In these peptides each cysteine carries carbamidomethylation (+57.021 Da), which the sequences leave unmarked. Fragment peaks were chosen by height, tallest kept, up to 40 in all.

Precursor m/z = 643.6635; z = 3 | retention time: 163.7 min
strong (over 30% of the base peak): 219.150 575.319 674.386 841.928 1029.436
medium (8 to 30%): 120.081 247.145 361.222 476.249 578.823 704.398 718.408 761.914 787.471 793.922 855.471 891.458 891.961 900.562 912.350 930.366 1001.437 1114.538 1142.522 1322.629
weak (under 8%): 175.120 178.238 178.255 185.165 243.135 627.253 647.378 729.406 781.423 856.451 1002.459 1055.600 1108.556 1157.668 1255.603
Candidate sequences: {"FVCDLDASVLLVVDSVR and a sodium ion in place of a proton (+21.982 Da), position not fixed by the fragments": "90%"}
From protein: PERMeable eggshell (perm-4, O44144); Protein positions: 70-86; Precursor neutral mass: 1927.969 Da
Fragment assignments:
120.081 Imm-F
175.120 y1
219.150 a2
247.145 b2
361.222 y3
476.249 y4
575.319 y5
674.386 y6
704.398 y13++
761.914 y14++
787.471 y7
841.928 y15++
891.458 y16++
891.961 y16++ isotope
900.562 y8
912.350 b8-H2O
930.366 b8
1001.437 a9
1029.436 b9
1142.522 b10
1255.603 b11

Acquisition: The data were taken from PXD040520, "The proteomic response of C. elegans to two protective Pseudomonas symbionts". Sample origin: Caenorhabditis elegans. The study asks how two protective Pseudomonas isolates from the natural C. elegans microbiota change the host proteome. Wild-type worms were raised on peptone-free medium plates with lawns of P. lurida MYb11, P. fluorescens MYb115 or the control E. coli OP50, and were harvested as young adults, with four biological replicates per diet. The sample: material: whole body; genotype: wild type; treatment: Pseudomonas lurida MYb11; time: 12 h post L4 (young adult); medium: peptone-free medium plates. The protease here was trypsin. Instrument: Orbitrap Fusion Lumos; fragmentation: HCD.